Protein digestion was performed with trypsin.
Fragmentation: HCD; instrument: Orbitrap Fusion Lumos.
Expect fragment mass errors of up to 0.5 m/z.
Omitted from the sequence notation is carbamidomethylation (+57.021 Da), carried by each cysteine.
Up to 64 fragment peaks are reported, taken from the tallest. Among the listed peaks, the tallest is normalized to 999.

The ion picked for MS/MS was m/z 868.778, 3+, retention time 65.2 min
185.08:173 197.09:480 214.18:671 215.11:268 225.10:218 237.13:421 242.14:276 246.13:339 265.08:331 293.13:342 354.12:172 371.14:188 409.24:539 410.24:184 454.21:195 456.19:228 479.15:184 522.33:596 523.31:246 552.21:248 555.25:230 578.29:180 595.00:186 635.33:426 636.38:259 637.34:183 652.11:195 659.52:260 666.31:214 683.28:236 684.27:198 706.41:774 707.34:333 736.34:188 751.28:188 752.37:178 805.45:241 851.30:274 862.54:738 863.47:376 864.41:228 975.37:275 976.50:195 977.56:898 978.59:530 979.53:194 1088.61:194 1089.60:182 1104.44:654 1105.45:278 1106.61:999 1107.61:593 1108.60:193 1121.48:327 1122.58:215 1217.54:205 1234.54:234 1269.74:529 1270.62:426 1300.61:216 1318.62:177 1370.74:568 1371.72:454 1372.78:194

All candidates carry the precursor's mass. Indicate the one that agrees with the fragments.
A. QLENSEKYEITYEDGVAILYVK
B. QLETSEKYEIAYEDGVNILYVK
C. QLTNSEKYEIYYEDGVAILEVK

QLENSEKYEITYEDGVAILYVK, listed as A. The matched b and y ions number 16 for A, 9 for B and 2 for C.

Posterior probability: 99%
Identified fragments: y2 = 246.13, y3 = 409.24, y4 = 522.33, y6 = 706.41, y7 = 805.45, y8 = 862.54, y9 = 977.56, y10 = 1106.61, y11 = 1269.74, y12 = 1370.74, b2 = 242.14, b3 = 371.14, b9 = 1121.48, b10 = 1234.54, y10-H2O = 1088.61, b2-NH3 = 225.10, b3-NH3 = 354.12, b5-NH3 = 555.25, b6-H2O = 683.28, b8-NH3 = 975.37, b9-NH3 = 1104.44, b10-NH3 = 1217.54, b11-NH3 = 1318.62, b11-H2O 2+ = 659.52, a2 = 214.18, y5 or y11 2+ = 635.33, y3 13C = 410.24, y4 13C = 523.31, y6 13C = 707.34, y8 13C = 863.47, b8-NH3 13C = 976.50, y9 13C = 978.59, b9-NH3 13C = 1105.45, y10 13C = 1107.61, b9 13C = 1122.58, y11 13C = 1270.62, y12 13C = 1371.72